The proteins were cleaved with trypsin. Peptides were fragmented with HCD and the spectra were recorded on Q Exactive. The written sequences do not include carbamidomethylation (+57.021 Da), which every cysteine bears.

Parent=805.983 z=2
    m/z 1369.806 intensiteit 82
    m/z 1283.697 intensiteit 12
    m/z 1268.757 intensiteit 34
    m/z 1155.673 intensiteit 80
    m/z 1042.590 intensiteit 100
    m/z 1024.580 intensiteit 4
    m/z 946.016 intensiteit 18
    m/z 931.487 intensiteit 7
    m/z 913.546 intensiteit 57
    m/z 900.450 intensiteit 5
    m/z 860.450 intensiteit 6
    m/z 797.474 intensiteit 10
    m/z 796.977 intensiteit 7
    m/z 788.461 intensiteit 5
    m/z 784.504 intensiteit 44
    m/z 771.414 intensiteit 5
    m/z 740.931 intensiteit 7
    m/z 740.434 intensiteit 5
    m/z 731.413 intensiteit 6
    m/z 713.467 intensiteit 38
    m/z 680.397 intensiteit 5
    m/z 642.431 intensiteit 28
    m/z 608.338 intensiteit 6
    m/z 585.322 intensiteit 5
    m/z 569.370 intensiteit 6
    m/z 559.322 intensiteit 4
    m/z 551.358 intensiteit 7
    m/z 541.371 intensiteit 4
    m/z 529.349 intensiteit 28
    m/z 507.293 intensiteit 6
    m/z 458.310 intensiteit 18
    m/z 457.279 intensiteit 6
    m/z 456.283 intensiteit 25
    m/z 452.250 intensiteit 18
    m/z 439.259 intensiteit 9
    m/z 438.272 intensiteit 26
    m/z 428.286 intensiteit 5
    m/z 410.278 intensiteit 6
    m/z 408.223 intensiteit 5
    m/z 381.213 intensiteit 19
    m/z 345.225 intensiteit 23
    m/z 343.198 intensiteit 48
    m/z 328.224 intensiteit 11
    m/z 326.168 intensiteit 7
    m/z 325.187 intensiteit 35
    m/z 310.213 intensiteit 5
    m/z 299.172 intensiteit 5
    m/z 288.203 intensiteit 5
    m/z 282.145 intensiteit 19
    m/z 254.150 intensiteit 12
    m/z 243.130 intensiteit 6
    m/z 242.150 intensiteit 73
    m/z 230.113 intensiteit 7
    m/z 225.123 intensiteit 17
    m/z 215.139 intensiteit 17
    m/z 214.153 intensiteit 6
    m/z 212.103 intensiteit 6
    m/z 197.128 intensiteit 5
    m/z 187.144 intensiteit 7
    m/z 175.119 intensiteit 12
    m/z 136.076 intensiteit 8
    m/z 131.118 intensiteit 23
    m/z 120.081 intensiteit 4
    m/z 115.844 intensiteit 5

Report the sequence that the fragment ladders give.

A neutral mass of 1609.951 Da follows from the precursor at m/z 805.983 with charge 2+.

Stepping through the y ions from the C-terminus, beginning from water plus a proton (19.018):
y1 175.119: +156.101 = R
y2 288.203: +113.084 = L/I
y3 345.225: +57.022 = G
y4 458.310: +113.085 = L/I
y5 529.349: +71.039 = A
y6 642.431: +113.082 = L/I
y7 713.467: +71.036 = A
y8 784.504: +71.037 = A
y9 913.546: +129.042 = E
y10 1042.590: +129.044 = E
y11 1155.673: +113.083 = L/I
y12 1268.757: +113.084 = L/I
y13 1369.806: +101.049 = T
Gap from the last y ion to MH+: 241.15 = a gap, perhaps L/I + Q

The b-ion series, read from the N-terminus, with a start of 1.007 (one proton):
b2 242.150: +241.143 = a gap, perhaps L/I + Q
b3 343.198: +101.048 = T
b4 456.283: +113.085 = L/I
b5 569.370: +113.087 = L/I

These singly charged ions give only part of the sequence: [gap 241.143]TLLEEAALALGLR. L is written for L/I.

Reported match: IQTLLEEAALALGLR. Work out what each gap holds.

The gap of 241.143 is IQ, calculated 241.143.
Its calculated mass is 1609.940 Da, and the precursor gives 1609.951.

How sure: 0.99
Peak annotations:
ion	m/z
y1	175.119
internal TL-28	187.144
internal TL-18	197.128
internal QT-18	212.103
a2	214.153
internal TL	215.139
b2-17	225.123
internal QT	230.113
b2	242.150
y2	288.203
internal TLL-18	310.213
b3-18	325.187
b3-17	326.168
internal TLL	328.224
b3	343.198
y3	345.225
a4	428.286
b4-18	438.272
b4-17	439.259
b4	456.283
y9(2+)	457.279
y4	458.310
y5	529.349
a5	541.371
b5-18	551.358
b5	569.370
y6	642.431
b6-18	680.397
y7	713.467
y14-18(2+)	740.434
y14-18(2+) 13C	740.931
y8	784.504
precursor-18(2+)	796.977
precursor-18(2+) 13C	797.474
y9	913.546
y10-18	1024.580
y10	1042.590
y11	1155.673
y12	1268.757
y13	1369.806